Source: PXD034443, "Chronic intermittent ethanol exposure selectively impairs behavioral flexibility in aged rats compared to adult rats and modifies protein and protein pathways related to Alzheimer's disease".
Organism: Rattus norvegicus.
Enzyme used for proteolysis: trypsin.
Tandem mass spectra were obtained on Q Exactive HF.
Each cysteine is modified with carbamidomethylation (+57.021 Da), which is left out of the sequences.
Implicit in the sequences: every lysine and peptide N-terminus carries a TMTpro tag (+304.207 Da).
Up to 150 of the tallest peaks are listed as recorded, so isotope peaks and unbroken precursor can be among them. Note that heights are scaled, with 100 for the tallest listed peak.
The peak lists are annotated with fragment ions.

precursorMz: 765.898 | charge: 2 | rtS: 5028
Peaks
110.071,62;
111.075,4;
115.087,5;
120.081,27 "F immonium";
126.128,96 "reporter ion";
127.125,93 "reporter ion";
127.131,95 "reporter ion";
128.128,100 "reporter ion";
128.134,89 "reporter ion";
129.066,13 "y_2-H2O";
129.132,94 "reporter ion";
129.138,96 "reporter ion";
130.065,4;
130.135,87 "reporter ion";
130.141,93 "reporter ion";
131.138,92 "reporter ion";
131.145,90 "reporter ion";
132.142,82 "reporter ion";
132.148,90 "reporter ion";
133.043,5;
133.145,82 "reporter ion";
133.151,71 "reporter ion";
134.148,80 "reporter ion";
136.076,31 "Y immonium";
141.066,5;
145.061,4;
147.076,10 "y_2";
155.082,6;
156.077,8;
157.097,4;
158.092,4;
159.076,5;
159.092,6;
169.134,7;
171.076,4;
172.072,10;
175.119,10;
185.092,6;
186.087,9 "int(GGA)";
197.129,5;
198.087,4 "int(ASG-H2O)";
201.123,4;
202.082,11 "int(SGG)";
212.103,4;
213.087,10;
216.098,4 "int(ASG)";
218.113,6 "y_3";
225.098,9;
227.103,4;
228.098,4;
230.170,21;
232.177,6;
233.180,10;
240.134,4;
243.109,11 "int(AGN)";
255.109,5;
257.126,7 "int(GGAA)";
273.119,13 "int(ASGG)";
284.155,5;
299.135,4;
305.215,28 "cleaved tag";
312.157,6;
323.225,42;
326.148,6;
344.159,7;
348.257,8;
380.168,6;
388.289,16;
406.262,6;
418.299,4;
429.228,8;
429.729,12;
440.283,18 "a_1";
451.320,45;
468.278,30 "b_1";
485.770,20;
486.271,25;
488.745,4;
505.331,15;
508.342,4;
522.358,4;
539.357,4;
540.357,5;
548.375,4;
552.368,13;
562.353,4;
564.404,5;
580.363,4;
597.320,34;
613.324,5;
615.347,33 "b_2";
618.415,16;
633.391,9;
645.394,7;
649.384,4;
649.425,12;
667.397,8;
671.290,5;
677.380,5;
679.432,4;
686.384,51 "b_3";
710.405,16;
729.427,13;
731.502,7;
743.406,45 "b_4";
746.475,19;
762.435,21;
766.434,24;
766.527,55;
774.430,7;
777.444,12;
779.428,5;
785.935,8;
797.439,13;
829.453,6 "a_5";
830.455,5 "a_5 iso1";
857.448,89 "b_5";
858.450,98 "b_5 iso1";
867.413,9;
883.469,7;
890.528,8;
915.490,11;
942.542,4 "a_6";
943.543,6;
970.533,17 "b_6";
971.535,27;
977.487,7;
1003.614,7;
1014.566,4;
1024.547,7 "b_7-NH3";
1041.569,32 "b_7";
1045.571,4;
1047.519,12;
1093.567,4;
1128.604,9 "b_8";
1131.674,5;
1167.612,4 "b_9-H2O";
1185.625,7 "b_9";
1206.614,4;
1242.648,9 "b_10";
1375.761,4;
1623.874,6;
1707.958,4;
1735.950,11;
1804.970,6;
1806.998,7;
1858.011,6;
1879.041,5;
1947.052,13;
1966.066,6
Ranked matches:
  YFAGNLASGGAAGA: secure
Chemical formula: C62[13C]7H104N16[15N]2O21; Matched intensity: 67%; Precursor neutral mass: 1529.781 Da; Order not shown by the fragments: G13-A14